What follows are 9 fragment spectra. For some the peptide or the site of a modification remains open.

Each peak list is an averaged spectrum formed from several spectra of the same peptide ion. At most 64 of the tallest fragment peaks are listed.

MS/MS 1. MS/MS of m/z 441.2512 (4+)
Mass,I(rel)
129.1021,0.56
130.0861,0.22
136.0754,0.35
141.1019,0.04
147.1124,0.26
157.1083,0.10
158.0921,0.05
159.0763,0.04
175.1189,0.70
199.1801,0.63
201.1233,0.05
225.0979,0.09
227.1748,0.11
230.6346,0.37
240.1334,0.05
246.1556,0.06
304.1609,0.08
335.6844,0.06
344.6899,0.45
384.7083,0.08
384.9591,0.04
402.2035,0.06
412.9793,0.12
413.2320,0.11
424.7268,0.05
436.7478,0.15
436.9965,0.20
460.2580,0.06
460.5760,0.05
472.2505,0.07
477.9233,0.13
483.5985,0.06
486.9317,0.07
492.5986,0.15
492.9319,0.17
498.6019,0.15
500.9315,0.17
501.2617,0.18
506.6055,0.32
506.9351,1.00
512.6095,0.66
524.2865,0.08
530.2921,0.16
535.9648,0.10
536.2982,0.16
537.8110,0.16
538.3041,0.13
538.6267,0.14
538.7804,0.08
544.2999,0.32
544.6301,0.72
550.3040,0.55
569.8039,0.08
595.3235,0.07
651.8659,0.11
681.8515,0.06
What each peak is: 157.1083 [y1-H2O+] | 158.0921 [y1-NH3+] | 175.1189 [y1+] | 199.1801 [a2+] | 201.1233 [int. LS] | 225.0979 [int. SH] | 227.1748 [b2+] | 230.6346 [y3++] | 304.1609 [y2+] | 335.6844 [y5-H2O++] | 344.6899 [y5++] | 384.7083 [y12++++] | 384.9591 [y12++++ M+1] | 402.2035 [y6++] | 412.9793 [y13++++] | 413.2320 [y13++++ M+1] | 436.7478 [p-H2O++++] | 436.9965 [p-NH3++++] | 460.2580 [y3+] | 483.5985 [y11+++] | 512.6095 [y12+++] | 537.8110 [b9++] | 538.3041 [b9++ M+1] | 550.3040 [y13+++] | 569.8039 [y9-NH3++] | 651.8659 [b11++]
Likeliest peptide: LLSHRPVRDIDRER
Estimated confidence: 99%

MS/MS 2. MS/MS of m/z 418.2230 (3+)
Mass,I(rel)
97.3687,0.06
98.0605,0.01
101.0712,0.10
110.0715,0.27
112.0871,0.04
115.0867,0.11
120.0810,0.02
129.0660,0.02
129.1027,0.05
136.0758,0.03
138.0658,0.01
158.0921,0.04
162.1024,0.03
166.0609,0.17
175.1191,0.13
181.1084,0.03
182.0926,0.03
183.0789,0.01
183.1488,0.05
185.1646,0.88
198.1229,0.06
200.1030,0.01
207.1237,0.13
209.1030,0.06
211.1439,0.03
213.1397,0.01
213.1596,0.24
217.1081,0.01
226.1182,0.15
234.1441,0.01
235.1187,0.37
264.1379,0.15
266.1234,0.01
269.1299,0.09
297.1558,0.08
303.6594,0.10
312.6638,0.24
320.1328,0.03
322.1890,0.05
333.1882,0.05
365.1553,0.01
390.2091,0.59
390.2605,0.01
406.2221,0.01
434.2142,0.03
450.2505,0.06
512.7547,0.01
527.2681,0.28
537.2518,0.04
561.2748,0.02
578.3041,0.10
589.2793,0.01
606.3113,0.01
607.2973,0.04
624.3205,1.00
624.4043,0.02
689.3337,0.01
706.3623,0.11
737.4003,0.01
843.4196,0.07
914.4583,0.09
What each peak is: 101.0712 [immonium Q] | 110.0715 [immonium H] | 112.0871 [immonium R-NH3] | 120.0810 [immonium F] | 158.0921 [y1-NH3+] | 175.1191 [y1+] | 183.1488 [a2+] | 211.1439 [b2+] | 322.1890 [y2+] | 450.2505 [y3+] | 561.2748 [y4-NH3+] | 578.3041 [y4+] | 689.3337 [y5-NH3+] | 706.3623 [y5+] | 843.4196 [y6+] | 914.4583 [y7+]
Likeliest peptide: LPQAHQQQFR
Estimated confidence: 99%

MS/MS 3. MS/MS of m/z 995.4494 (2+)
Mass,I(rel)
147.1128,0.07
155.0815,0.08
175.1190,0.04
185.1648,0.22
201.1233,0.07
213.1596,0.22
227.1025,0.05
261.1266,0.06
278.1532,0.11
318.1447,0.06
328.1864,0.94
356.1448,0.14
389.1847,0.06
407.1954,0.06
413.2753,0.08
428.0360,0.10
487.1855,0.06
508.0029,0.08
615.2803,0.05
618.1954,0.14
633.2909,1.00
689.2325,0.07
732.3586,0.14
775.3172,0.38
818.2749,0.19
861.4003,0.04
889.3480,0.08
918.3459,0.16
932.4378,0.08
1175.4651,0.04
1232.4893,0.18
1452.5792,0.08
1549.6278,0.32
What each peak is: 147.1128 [y1+] | 155.0815 [int. PG] | 185.1648 [a2+] | 213.1596 [b2+] | 227.1025 [int. PE] | 261.1266 [y2-NH3+] | 278.1532 [y2+] | 318.1447 [int. PGY] | 328.1864 [b3+] | 356.1448 [int. PEE] | 389.1847 [y3-H2O+] | 407.1954 [y3+] | 487.1855 [int. PEEM] | 615.2803 [y5-H2O+] | 618.1954 [int. PGYGY(ph)] | 633.2909 [y5+] | 689.2325 [int. PGYGY(ph)A] | 732.3586 [y6+] | 775.3172 [y13++] | 861.4003 [y7+] | 932.4378 [y8+] | 1175.4651 [y9+] | 1232.4893 [y10+] | 1452.5792 [y12+] | 1549.6278 [y13+]
Likeliest peptide: LVDLPGYGY(ph)AEVPEEMK
Estimated confidence: 98%

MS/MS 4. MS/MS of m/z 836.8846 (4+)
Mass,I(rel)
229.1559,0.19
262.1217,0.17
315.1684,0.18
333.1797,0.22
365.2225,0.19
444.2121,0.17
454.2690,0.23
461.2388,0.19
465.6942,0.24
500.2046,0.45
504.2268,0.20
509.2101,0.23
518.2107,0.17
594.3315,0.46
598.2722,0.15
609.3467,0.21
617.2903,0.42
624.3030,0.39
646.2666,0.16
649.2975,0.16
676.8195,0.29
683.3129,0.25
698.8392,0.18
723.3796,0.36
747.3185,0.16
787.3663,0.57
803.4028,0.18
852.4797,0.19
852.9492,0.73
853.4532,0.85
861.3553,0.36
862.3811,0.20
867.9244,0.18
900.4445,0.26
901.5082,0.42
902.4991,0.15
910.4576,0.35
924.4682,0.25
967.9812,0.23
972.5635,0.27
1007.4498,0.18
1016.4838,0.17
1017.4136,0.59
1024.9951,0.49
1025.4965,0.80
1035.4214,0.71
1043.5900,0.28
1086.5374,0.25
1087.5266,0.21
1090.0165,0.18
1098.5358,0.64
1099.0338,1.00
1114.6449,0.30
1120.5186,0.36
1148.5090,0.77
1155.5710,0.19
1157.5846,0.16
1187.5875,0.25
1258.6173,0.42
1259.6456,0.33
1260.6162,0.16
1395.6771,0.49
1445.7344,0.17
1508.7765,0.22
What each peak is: 315.1684 [y3-H2O+] | 333.1797 [y3+] | 444.2121 [y4-NH3+] | 461.2388 [y4+] | 465.6942 [b8-H2O++] | 500.2046 [b4-H2O+] | 509.2101 [b9-H2O++] | 518.2107 [b4+] | 624.3030 [y5+] | 646.2666 [b5+] | 747.3185 [b6+] | 787.3663 [y6+] | 852.9492 [y14++] | 853.4532 [y14++ M+1] | 861.3553 [b7+] | 900.4445 [y7+] | 910.4576 [y15++] | 967.9812 [y16++] | 1016.4838 [y17-H2O++] | 1017.4136 [b9-H2O+] | 1025.4965 [y17++] | 1035.4214 [b9+] | 1086.5374 [y8+] | 1087.5266 [y8+ M+1] | 1090.0165 [y18-H2O++] | 1099.0338 [y18++] | 1120.5186 [a10+] | 1148.5090 [b10+] | 1155.5710 [y19++] | 1187.5875 [y9+] | 1258.6173 [y10+] | 1395.6771 [y11+] | 1508.7765 [y12+]
Likeliest peptide: MDRDQTNSSLFN(deam)DDPVLHATWLYYQEGK
Estimated confidence: 99%

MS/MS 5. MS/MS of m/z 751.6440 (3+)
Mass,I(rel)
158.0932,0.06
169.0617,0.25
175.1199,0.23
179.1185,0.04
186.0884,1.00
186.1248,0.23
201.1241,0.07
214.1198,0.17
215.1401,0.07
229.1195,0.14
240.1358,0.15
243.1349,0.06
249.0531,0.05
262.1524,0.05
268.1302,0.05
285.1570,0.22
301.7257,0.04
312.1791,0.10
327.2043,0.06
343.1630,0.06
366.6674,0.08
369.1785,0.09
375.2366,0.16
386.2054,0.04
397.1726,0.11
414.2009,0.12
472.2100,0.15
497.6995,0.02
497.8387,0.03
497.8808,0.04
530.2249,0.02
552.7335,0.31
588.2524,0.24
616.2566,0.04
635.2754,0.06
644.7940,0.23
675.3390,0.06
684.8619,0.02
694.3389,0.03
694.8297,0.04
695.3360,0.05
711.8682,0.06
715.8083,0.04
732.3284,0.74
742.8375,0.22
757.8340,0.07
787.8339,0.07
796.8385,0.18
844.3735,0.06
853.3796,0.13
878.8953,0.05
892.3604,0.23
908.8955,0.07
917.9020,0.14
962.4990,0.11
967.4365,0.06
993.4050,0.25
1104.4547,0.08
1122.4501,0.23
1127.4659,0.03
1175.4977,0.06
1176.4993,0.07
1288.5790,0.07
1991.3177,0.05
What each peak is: 158.0932 [y1-NH3+] | 175.1199 [y1+] | 312.1791 [y2+] | 366.6674 [y5++] | 472.2100 [y3+] | 635.2754 [y4+] | 732.3284 [y5+] | 892.3604 [y6+] | 993.4050 [y7+] | 1122.4501 [y8+]
Likeliest peptide: MAN(deam)VEIY(ph)TKETC(cam)PYC(cam)HR
Estimated confidence: 70%
Next best: MAN(deam)VEIYT(ph)KETC(cam)PYC(cam)HR, 30%

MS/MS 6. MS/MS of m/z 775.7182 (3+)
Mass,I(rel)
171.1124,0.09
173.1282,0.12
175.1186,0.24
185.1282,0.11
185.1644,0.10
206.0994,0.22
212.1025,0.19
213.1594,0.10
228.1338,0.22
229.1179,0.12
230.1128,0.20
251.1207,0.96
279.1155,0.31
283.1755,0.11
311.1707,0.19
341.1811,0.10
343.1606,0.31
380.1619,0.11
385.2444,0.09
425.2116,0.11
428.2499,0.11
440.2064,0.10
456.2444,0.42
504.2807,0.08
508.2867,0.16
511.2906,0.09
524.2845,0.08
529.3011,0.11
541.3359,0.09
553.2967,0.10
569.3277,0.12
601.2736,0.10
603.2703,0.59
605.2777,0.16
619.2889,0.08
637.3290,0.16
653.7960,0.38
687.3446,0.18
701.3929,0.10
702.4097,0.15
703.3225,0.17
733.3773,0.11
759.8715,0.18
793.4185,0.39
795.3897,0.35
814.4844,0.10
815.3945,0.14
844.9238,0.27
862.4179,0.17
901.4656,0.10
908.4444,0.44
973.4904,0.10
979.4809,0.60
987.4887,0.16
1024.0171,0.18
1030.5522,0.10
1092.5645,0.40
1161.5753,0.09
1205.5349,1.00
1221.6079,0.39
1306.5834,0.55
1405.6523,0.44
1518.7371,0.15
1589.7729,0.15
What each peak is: 171.1124 [int. VA] | 175.1186 [y1+] | 185.1282 [int. AI] | 185.1644 [int. IV-CO] | 213.1594 [int. IV] | 251.1207 [a2+] | 279.1155 [b2+] | 380.1619 [b3+] | 385.2444 [int. AIVT] | 603.2703 [y10++] | 605.2777 [y5+] | 619.2889 [b6-H2O+] | 653.7960 [y11++] | 703.3225 [y12++] | 733.3773 [y6+] | 759.8715 [y13++] | 795.3897 [y14++] | 844.9238 [y15++] | 862.4179 [y7+] | 901.4656 [y16++] | 973.4904 [y18++] | 987.4887 [b19-NH3++] | 1024.0171 [y19++] | 1205.5349 [y10+] | 1306.5834 [y11+] | 1405.6523 [y12+] | 1518.7371 [y13+] | 1589.7729 [y14+]
Likeliest peptide: MFTGSIVAIVTPMDEKGNVC(cam)R
Estimated confidence: 99%

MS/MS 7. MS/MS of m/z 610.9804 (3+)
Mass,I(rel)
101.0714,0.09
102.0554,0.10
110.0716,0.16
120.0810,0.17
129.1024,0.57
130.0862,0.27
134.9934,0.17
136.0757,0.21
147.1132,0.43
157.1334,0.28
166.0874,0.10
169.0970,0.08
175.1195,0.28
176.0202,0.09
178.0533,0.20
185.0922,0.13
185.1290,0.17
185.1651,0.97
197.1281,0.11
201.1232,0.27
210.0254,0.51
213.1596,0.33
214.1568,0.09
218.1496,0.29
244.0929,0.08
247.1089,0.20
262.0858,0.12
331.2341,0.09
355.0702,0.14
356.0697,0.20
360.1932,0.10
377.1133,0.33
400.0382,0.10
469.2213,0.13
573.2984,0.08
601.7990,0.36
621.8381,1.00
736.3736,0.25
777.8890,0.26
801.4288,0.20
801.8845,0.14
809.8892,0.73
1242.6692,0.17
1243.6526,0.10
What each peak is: 102.0554 [immonium E] | 129.1024 [y1-H2O+] | 130.0862 [y1-NH3+] | 147.1132 [y1+] | 157.1334 [int. LA-CO] | 185.0922 [int. PS] | 185.1290 [int. LA] | 185.1651 [a2+] | 201.1232 [y2-NH3+] | 213.1596 [b2+] | 218.1496 [y2+] | 244.0929 [int. NE] | 247.1089 [int. VM(ox)] | 262.0858 [int. M(ox)N] | 331.2341 [y3+] | 360.1932 [b3+] | 377.1133 [int. M(ox)ND] | 621.8381 [y11++] | 736.3736 [y13++] | 777.8890 [y14-CH4SO++] | 809.8892 [y14++] | 1242.6692 [y11+] | 1243.6526 [y11+ M+1]
Likeliest peptide: LVM(ox)NDPSEKNLNELAK
Estimated confidence: 99%

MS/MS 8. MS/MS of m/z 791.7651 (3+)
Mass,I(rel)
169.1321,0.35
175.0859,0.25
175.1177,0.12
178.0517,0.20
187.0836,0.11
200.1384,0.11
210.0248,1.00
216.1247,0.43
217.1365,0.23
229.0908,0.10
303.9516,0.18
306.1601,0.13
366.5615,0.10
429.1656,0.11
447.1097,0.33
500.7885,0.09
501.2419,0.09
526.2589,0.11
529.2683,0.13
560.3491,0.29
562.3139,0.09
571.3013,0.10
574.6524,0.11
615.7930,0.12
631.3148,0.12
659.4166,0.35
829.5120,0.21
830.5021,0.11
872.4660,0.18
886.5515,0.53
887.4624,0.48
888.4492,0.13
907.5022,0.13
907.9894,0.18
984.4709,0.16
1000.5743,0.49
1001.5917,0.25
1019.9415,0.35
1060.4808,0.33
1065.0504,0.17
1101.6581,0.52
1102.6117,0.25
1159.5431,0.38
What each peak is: 217.1365 [a2+] | 229.0908 [int. NGG] | 429.1656 [b4-H2O+] | 500.7885 [y10++] | 560.3491 [y5+] | 571.3013 [b11-H2O++] | 631.3148 [b6+] | 659.4166 [y6+] | 829.5120 [y8+] | 830.5021 [y8+ M+1] | 886.5515 [y9+] | 907.5022 [b18++] | 907.9894 [b18++ M+1] | 1000.5743 [y10+] | 1001.5917 [y10+ M+1] | 1060.4808 [b10+] | 1065.0504 [y21++] | 1101.6581 [y11+] | 1159.5431 [b11+]
Likeliest peptide: LMDSIAKGDEVLTNGGLVGRVTK
Estimated confidence: 90%

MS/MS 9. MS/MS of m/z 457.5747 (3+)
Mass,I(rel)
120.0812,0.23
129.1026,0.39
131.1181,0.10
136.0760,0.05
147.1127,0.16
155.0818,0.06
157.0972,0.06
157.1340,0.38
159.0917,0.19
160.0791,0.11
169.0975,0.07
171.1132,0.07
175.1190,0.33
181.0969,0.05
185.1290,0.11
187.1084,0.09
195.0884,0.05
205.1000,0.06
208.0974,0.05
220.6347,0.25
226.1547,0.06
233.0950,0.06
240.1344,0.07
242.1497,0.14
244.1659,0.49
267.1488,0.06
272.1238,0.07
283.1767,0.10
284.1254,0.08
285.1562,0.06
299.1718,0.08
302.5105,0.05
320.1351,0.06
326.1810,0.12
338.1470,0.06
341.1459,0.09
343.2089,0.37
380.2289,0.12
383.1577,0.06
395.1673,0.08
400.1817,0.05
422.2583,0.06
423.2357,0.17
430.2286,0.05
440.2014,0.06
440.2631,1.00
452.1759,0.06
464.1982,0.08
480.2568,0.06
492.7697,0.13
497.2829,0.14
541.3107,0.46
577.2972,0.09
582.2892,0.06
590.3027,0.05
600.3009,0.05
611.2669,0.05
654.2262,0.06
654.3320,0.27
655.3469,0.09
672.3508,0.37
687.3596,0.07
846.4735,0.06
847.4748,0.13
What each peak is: 129.1026 [int. GV-CO] | 157.0972 [int. GV] | 169.0975 [int. PA] | 175.1190 [y1+] | 187.1084 [int. SV] | 205.1000 [int. MT-CO] | 220.6347 [y4++] | 233.0950 [int. MT] | 242.1497 [b2+] | 272.1238 [int. GVD] | 285.1562 [int. QGV] | 299.1718 [b3+] | 326.1810 [y3-NH3+] | 343.2089 [y3+] | 380.2289 [b4-H2O+] | 400.1817 [int. QGVD] | 422.2583 [y4-H2O+] | 423.2357 [y4-NH3+] | 440.2631 [y4+] | 541.3107 [y5+] | 582.2892 [b6-H2O+] | 600.3009 [b6+] | 672.3508 [y6+]
Likeliest peptide: LQGVDSVMTPPAR
Estimated confidence: 99%

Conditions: The sample analysed here came from Escherichia coli. Fragmentation technique: HCD.